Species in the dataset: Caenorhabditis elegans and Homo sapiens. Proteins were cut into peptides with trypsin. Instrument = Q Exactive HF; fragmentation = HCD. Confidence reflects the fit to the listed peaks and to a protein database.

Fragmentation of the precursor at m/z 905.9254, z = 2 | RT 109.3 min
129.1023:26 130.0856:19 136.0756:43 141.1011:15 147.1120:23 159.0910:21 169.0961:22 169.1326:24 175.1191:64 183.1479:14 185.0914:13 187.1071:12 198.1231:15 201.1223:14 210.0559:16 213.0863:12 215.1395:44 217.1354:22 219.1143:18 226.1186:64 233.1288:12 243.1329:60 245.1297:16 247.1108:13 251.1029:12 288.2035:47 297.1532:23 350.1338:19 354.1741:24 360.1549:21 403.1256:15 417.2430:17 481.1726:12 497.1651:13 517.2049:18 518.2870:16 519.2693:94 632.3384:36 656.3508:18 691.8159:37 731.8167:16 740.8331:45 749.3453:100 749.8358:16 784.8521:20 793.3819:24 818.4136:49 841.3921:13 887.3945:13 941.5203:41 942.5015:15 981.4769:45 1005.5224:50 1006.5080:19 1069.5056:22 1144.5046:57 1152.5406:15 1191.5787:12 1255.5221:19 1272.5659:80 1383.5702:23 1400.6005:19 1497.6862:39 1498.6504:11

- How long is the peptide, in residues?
  Number of residues: 14.

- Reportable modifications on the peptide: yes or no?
  Affirmative: dioxidation on M7.

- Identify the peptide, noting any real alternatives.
  1) LEAPQQM[Dioxidation]YWNTELR (very likely, 90%)

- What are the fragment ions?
  136.0756 -> imm Y | 141.1011 -> internal AP-CO | 159.0910 -> imm W | 169.0961 -> internal AP | 175.1191 -> y1 | 198.1231 -> internal PQ-CO | 215.1395 -> a2 | 226.1186 -> internal PQ | 243.1329 -> b2 | 288.2035 -> y2 | 297.1532 -> internal APQ | 354.1741 -> internal PQQ | 417.2430 -> y3 | 517.2049 -> internal PQQM[Dioxidation] | 518.2870 -> y4 | 632.3384 -> y5 | 691.8159 -> y10-H2O^2+ | 740.8331 -> y11-NH3^2+ | 749.3453 -> y11^2+ | 784.8521 -> y12^2+ | 818.4136 -> y6 | 981.4769 -> y7 | 1144.5046 -> y8 | 1255.5221 -> y9-NH3 | 1272.5659 -> y9 | 1400.6005 -> y10 | 1497.6862 -> y11

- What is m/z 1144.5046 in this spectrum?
  The annotation at m/z 1144.5046 is y8, which stands for the last 8 residues (MYWNTELR), charge 1+.

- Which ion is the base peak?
  The ion y11^2+ accounts for m/z 749.3453: the last 11 residues (PQQMYWNTELR), charge 2+.